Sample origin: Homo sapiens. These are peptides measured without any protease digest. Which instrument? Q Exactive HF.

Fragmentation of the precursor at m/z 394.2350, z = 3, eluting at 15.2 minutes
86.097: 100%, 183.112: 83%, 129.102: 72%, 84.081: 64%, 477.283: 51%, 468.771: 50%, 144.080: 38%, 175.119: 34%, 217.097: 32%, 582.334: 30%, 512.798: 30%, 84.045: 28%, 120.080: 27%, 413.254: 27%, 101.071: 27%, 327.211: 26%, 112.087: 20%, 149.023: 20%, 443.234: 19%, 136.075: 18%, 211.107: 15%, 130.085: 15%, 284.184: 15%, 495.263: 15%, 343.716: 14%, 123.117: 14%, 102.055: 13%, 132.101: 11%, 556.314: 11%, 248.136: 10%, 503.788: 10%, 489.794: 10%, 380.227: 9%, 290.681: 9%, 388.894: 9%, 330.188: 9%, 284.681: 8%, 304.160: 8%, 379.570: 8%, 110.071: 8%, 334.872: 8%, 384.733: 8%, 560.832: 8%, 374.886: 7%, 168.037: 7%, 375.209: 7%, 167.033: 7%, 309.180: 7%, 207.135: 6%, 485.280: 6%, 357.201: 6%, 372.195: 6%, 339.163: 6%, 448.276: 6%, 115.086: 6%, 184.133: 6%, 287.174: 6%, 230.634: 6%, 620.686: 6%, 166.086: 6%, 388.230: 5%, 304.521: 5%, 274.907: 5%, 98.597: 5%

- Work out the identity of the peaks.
  - 175.119: y1 +R
- 304.160: y2 +E
- 230.634: y3^2 +R
- 287.174: y4^2 +L
- 343.716: y5^2 +I
- 211.107: b2 +(-17.03)-QV
- 339.163: b3 +Q
- 495.263: b4 +R
- 248.136: b4^2
- 503.788: b8^2
- 443.234: y3-NH3
- 556.314: y4-NH3
- 413.254: y6-NH3^2
- 477.283: y7-NH3^2
- 84.045: a1
- 183.112: a2
- 388.230: precursor-H2O^3
- 86.097: imm. L/I
- 101.071: imm. Q
- 102.055: imm. E
- 112.087: imm. R-NH3

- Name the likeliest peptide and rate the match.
    (-17.03)-QVQRILRER | 0.99